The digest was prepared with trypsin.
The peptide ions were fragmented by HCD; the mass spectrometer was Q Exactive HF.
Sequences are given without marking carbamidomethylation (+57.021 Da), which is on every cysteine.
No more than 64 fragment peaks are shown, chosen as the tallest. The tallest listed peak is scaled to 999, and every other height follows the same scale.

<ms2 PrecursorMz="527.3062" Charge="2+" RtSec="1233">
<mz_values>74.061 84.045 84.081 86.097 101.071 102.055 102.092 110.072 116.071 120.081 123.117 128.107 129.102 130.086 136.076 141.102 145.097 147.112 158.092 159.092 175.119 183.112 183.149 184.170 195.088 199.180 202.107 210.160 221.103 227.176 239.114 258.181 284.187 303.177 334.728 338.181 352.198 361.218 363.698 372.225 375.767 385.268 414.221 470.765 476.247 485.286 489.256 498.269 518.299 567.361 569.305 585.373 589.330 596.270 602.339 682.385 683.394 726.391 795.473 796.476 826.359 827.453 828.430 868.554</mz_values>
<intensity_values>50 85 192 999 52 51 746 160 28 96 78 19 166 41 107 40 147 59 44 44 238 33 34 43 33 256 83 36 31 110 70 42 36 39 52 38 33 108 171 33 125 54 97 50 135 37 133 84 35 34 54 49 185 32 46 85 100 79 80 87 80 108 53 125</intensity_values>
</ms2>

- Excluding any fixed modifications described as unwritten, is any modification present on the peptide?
  The answer is no.

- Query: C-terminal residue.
  Arginine, i.e. R.

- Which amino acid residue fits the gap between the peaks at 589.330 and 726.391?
  Measured gap 137.061 versus residue mass 137.059: a match to histidine (H).

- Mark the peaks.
  imm(T) 74.06; imm(L/I) 86.10; imm(H) 110.07; y1-NH3 158.09; y1 175.12; a2 199.18; int. TH-H2O 221.10; b2 227.18; int. TH 239.11; int. LTH 352.20; y3 361.22; y6²⁺ 363.70; y7²⁺ 414.22; y8²⁺ 470.77; y4 476.25; precursor-H2O²⁺ 518.30; y5 589.33; y6 726.39

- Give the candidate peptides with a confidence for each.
  ILTHLDVSR
Confidence: near certain, 99%

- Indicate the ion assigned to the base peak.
  The identity of the m/z 86.097 peak is imm(L/I): the immonium ion of leucine or isoleucine.

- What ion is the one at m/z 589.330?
  m/z 589.330 corresponds to y5, i.e. the last 5 residues (LDVSR), charge 1+.

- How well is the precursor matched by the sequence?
  0.0 ppm, based on a calculated m/z of 527.3062.

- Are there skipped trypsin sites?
  None present.